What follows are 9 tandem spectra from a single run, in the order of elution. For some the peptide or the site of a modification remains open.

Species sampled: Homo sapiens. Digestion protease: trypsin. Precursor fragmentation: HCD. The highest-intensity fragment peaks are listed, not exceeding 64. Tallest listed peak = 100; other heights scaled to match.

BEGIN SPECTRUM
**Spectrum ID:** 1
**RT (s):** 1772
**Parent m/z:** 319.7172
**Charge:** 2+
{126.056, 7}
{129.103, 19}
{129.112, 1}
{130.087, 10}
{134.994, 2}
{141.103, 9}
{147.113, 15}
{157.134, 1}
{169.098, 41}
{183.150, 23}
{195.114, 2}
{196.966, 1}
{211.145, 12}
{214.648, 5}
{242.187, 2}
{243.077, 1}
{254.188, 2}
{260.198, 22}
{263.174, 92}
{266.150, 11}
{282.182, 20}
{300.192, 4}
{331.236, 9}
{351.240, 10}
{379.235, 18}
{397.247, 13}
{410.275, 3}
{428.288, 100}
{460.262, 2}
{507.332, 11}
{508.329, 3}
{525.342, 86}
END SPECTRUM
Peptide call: IPPAIK [toss-up]; else LPPALK [toss-up]
The I/L forms fit the peaks equally well.
Marked peaks, assuming the first: {"129.103": "y1-H2O+", "130.087": "y1-NH3+", "141.103": "internal PA-CO", "147.113": "y1+", "169.098": "internal PA", "183.150": "a2+", "195.114": "internal PP", "211.145": "b2+", "214.648": "y4++", "242.187": "y2-H2O+", "260.198": "y2+", "263.174": "y5++", "266.150": "internal PPA", "282.182": "internal PAI", "331.236": "y3+", "351.240": "a4+", "379.235": "b4+", "410.275": "y4-H2O+", "428.288": "y4+", "525.342": "y5+"}

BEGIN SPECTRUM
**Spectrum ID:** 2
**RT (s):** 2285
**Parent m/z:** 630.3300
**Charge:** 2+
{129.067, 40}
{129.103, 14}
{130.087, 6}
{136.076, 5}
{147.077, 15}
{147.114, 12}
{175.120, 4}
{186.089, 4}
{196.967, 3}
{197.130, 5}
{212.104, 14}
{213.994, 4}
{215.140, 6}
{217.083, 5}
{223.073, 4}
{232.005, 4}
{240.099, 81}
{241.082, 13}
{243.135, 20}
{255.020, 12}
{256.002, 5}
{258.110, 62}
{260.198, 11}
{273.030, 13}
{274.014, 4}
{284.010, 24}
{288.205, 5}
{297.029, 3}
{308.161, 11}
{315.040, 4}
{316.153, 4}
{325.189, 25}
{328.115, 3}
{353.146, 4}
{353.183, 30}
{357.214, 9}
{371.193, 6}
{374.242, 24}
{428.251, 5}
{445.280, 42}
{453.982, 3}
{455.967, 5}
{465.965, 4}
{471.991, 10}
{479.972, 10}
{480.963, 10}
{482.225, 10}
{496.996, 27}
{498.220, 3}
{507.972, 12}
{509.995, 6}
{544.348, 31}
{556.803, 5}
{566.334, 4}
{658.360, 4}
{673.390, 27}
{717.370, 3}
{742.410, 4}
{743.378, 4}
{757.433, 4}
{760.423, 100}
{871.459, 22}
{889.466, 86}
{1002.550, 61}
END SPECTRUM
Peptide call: Q(+0.98)QIESEVANLK [very likely]
Modifications: deamidation on Q1 | Precursor error: +3.9 ppm | Matched intensity: 68%
Marked peaks: {"129.103": "y1-H2O+", "130.087": "y1-NH3+", "147.114": "y1+", "186.089": "internal AN", "215.140": "internal IE-CO", "217.083": "internal ES", "240.099": "b2-H2O+", "241.082": "b2-NH3+", "243.135": "internal IE", "258.110": "b2+", "260.198": "y2+", "316.153": "internal SEV", "353.183": "b3-H2O+", "357.214": "y3-NH3+", "371.193": "b3+", "374.242": "y3+", "428.251": "y4-NH3+", "445.280": "y4+", "482.225": "b4-H2O+", "544.348": "y5+", "556.803": "y10-H2O++", "673.390": "y6+", "742.410": "y7-H2O+", "760.423": "y7+", "871.459": "y8-H2O+", "889.466": "y8+", "1002.550": "y9+"}

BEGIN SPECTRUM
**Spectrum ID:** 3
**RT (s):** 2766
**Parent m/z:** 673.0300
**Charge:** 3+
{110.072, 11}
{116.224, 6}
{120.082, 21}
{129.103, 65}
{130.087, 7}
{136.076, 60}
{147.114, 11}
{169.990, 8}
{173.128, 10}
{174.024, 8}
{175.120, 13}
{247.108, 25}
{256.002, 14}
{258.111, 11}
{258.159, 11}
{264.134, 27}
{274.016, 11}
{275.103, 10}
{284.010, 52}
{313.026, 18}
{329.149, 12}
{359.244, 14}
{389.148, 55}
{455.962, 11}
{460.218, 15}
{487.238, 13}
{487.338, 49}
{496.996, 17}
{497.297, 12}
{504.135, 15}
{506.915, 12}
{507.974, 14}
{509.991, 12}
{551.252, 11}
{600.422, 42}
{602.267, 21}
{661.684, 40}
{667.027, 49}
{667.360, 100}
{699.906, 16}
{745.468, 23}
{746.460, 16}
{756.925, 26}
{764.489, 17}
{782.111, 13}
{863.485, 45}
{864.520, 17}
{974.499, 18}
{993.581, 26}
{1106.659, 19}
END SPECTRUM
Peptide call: QYNVDYKLETYLKIAR [very likely]
Modifications: none | Precursor error: +0.1 ppm | Matched intensity: 54%
Marked peaks: {"136.076": "Imm-Y", "175.120": "y1+", "264.134": "a2+", "275.103": "b2-NH3+", "329.149": "internal NVD", "359.244": "y3+", "389.148": "b3-NH3+", "487.238": "b4-H2O+", "487.338": "y4+", "497.297": "y8++", "600.422": "y5+", "602.267": "b5-H2O+", "667.027": "parent-H2O+++", "667.360": "parent-NH3+++", "746.460": "y6-NH3+", "756.925": "y12++", "863.485": "y14++", "864.520": "y7+", "993.581": "y8+", "1106.659": "y9+"}

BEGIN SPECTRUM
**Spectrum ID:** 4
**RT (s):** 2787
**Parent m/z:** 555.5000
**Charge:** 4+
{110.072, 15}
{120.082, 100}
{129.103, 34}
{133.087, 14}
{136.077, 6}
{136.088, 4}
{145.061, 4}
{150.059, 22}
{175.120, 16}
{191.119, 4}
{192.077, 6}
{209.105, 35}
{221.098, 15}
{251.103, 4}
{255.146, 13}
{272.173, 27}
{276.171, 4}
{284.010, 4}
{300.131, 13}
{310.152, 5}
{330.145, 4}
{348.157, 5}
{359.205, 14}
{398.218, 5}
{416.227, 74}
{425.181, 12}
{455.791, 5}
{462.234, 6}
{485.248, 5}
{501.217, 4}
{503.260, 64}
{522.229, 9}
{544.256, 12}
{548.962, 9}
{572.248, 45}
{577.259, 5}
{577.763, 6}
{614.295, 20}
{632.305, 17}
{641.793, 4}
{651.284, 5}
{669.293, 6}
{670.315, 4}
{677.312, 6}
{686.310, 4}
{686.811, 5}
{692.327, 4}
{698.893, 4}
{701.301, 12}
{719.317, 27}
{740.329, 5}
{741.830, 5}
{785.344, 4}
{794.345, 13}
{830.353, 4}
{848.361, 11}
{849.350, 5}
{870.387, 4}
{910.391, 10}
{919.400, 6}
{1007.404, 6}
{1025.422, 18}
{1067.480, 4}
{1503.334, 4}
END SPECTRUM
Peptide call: AHTDFFEAFKN(+0.98)YDESGSPR [near certain]
Modifications: deamidation on N11 | Precursor error: +4.8 ppm | Matched intensity: 78%
Marked peaks: {"110.072": "Imm-H", "120.082": "Imm-F", "136.077": "Imm-Y", "145.061": "internal SG", "175.120": "y1+", "209.105": "b2+", "255.146": "y2-NH3+", "272.173": "y2+", "276.171": "internal FK", "310.152": "b3+", "330.145": "internal FEA-H2O", "348.157": "internal FEA", "359.205": "y3+", "398.218": "y4-H2O+", "416.227": "y4+", "425.181": "b4+", "462.234": "internal AFKN(+0.98)", "485.248": "y5-H2O+", "503.260": "y5+", "544.256": "a5+", "572.248": "b5+", "577.259": "y10++", "577.763": "y10++ iso1", "614.295": "y6-H2O+", "632.305": "y6+", "641.793": "y11-H2O++", "677.312": "y12-H2O++", "686.310": "y12++", "686.811": "y12++ iso1", "701.301": "b6-H2O+", "719.317": "b6+", "740.329": "parent+++", "741.830": "y13-H2O++", "785.344": "b13-H2O++", "794.345": "b13++", "830.353": "b7-H2O+", "848.361": "b7+", "910.391": "y8+", "919.400": "b8+", "1007.404": "y9-H2O+", "1025.422": "y9+"}

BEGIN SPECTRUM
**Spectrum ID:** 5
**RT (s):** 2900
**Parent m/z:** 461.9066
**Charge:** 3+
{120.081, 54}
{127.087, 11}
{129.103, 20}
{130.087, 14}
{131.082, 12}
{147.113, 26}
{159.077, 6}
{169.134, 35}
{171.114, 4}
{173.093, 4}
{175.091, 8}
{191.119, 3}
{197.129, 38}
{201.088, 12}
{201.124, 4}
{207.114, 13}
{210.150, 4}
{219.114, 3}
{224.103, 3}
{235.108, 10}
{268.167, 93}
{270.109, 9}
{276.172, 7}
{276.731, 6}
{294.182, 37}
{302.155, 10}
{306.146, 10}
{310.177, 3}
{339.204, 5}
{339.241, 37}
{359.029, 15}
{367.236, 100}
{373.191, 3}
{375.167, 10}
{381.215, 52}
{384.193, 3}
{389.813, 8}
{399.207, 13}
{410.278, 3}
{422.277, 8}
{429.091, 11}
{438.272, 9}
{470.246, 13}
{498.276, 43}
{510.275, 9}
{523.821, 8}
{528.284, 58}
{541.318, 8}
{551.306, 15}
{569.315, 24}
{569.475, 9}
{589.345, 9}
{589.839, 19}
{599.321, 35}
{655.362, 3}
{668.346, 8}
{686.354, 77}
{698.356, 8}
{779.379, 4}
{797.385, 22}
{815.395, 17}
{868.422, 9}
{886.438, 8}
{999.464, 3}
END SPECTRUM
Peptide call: PVAVMAESAFSFK [near certain]
Modifications: none | Precursor error: +5.4 ppm | Matched intensity: 83%
Marked peaks: {"120.081": "Imm-F", "129.103": "y1-H2O+", "130.087": "y1-NH3+", "131.082": "internal SA-CO", "147.113": "y1+", "159.077": "internal SA", "169.134": "a2+", "171.114": "internal VA", "173.093": "internal AE-CO", "191.119": "internal AF-CO", "197.129": "b2+", "201.088": "internal AE", "207.114": "internal FS-CO", "219.114": "internal AF", "235.108": "internal FS", "268.167": "b3+", "276.172": "y2-H2O+", "294.182": "y2+", "302.155": "internal AVM", "306.146": "internal SAF", "339.241": "a4+", "367.236": "b4+", "373.191": "internal AVMA", "381.215": "y3+", "498.276": "b5+", "510.275": "y4-H2O+", "528.284": "y4+", "541.318": "a6+", "551.306": "b6-H2O+", "569.315": "b6+", "599.321": "y5+", "668.346": "y6-H2O+", "686.354": "y6+", "698.356": "b7+", "797.385": "y7-H2O+", "815.395": "y7+", "868.422": "y8-H2O+", "886.438": "y8+", "999.464": "y9-H2O+"}

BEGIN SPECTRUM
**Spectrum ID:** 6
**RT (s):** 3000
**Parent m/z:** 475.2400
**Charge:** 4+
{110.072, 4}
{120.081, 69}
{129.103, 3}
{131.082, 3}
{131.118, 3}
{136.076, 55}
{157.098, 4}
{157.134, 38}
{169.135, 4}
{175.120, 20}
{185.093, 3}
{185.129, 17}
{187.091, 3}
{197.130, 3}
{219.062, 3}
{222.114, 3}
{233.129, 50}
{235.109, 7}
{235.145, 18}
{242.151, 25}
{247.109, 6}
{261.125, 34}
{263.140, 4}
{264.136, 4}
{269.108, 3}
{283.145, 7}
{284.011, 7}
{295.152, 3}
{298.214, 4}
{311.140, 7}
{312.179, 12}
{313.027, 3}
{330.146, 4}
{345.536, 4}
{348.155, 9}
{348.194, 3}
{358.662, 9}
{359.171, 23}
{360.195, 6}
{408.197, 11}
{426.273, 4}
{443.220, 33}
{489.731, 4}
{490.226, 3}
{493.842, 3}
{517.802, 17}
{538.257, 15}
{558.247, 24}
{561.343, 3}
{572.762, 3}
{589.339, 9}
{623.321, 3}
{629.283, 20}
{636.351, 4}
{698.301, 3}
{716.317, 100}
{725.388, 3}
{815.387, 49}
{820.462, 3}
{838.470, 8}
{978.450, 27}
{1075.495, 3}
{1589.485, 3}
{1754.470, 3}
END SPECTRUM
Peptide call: ALIQYFSPYVSADMHR [near certain]
Modifications: none | Precursor error: +6.1 ppm | Matched intensity: 89%
Marked peaks: {"110.072": "Imm-H", "120.081": "Imm-F", "136.076": "Imm-Y", "157.098": "internal SP-CO", "157.134": "a2+", "175.120": "y1+", "185.093": "internal SP", "185.129": "b2+", "222.114": "y3++", "233.129": "internal PY-CO", "235.109": "internal FS", "235.145": "internal YV-CO", "242.151": "internal IQ", "261.125": "internal PY", "263.140": "internal YV", "269.108": "internal MH", "283.145": "internal YF-CO", "295.152": "y2-NH3+", "298.214": "b3+", "311.140": "internal YF", "312.179": "y2+", "330.146": "internal SPY-H2O", "348.155": "internal SPY", "358.662": "y6++", "359.171": "y9+++", "360.195": "internal PYV", "408.197": "y7++", "426.273": "b4+", "443.220": "y3+", "489.731": "y8++", "538.257": "y9++", "558.247": "y4+", "561.343": "a5+", "572.762": "y10-H2O++", "589.339": "b5+", "629.283": "y5+", "698.301": "y6-H2O+", "716.317": "y6+", "815.387": "y7+", "978.450": "y8+", "1075.495": "y9+"}

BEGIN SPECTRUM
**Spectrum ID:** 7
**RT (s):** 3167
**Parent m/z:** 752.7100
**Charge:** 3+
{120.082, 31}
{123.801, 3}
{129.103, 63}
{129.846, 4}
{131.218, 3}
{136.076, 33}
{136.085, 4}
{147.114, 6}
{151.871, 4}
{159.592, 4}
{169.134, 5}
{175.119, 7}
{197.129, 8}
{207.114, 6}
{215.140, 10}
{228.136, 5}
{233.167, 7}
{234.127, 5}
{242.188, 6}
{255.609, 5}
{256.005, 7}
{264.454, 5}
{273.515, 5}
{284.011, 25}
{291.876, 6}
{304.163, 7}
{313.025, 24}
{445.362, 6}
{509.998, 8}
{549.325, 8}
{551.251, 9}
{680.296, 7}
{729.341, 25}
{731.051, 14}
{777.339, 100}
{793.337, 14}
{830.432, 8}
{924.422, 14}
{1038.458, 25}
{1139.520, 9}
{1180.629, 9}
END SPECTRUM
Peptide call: QMIKIN(+0.98)FKLTNFPEMMNR [toss-up]; else Q(+0.98)MIKINFKLTNFPEMMNR [long shot]; else QMIKINFKLTNFPEMMNR picked at isotope +1 [long shot]
Marked peaks, assuming the first: {"120.082": "Imm-F", "175.119": "y1+", "551.251": "y4+", "680.296": "y5+", "777.339": "y6+", "924.422": "y7+", "1038.458": "y8+", "1139.520": "y9+"}

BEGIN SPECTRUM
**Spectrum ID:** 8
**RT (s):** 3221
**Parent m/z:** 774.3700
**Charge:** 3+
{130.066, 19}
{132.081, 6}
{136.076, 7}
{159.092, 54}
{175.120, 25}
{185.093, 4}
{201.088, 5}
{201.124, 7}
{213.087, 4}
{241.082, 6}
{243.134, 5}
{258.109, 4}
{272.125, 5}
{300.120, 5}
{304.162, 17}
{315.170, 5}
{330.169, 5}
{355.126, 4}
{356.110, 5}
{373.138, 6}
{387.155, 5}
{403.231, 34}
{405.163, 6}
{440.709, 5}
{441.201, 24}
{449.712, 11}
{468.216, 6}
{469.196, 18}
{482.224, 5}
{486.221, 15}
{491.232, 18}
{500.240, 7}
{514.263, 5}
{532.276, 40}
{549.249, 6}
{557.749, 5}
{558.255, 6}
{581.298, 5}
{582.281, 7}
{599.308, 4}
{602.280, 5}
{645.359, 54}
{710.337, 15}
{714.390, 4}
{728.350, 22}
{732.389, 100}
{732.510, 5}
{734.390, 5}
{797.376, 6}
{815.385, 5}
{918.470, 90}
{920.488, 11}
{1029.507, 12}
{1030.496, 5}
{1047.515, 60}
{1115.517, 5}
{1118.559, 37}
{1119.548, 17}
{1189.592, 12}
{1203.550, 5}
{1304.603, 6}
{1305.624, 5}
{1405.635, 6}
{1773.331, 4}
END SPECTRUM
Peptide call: QEDILESTTDAAEWSLEVER [near certain]
Modifications: none | Precursor error: +7.5 ppm | Matched intensity: 78%
Marked peaks: {"159.092": "Imm-W", "175.120": "y1+", "201.088": "internal AE", "201.124": "internal SL", "241.082": "b2-NH3+", "243.134": "internal LE", "258.109": "b2+", "272.125": "internal AAE", "304.162": "y2+", "330.169": "internal LES", "355.126": "b3-H2O+", "356.110": "b3-NH3+", "373.138": "b3+", "387.155": "internal DAAE", "403.231": "y3+", "405.163": "internal STTD", "468.216": "b4-H2O+", "469.196": "b4-NH3+", "486.221": "b4+", "514.263": "y4-H2O+", "532.276": "y4+", "581.298": "b5-H2O+", "582.281": "b5-NH3+", "599.308": "b5+", "645.359": "y5+", "710.337": "b6-H2O+", "714.390": "y6-H2O+", "728.350": "b6+", "732.389": "y6+", "797.376": "y14++", "815.385": "b7+", "918.470": "y7+", "1029.507": "y8-H2O+", "1030.496": "y8-NH3+", "1047.515": "y8+", "1118.559": "y9+", "1189.592": "y10+", "1203.550": "b11+", "1304.603": "y11+"}

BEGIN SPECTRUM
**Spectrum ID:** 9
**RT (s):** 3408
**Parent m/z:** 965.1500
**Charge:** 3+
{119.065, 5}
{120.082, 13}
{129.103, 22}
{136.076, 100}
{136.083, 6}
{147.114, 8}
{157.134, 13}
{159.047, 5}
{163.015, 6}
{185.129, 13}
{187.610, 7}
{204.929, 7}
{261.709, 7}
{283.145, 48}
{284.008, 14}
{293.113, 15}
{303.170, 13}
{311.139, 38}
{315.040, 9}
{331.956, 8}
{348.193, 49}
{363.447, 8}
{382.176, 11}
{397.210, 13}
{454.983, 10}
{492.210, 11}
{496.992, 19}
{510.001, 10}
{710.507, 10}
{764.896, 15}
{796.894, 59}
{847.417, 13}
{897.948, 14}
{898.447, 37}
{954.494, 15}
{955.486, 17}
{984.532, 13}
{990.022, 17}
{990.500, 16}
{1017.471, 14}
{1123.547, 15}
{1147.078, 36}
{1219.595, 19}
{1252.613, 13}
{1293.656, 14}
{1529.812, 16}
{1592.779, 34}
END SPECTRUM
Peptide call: ALYFYEQAITTPAMAVSHIM(+15.99)LESYK [very likely]
Modifications: oxidation on M20 | Precursor error: +7.0 ppm | Matched intensity: 62%
Marked peaks: {"120.082": "Imm-F", "129.103": "y1-H2O+", "136.076": "Imm-Y", "147.114": "y1+", "157.134": "a2+", "185.129": "b2+", "283.145": "internal YF-CO", "293.113": "internal YE", "311.139": "internal YF", "348.193": "b3+", "397.210": "y3+", "492.210": "internal YEQA", "764.896": "y14-CH4SO++", "796.894": "y14++", "847.417": "y15++", "897.948": "y16++", "954.494": "y17++", "990.022": "y18++", "1123.547": "y9+", "1293.656": "y11+", "1592.779": "y14+"}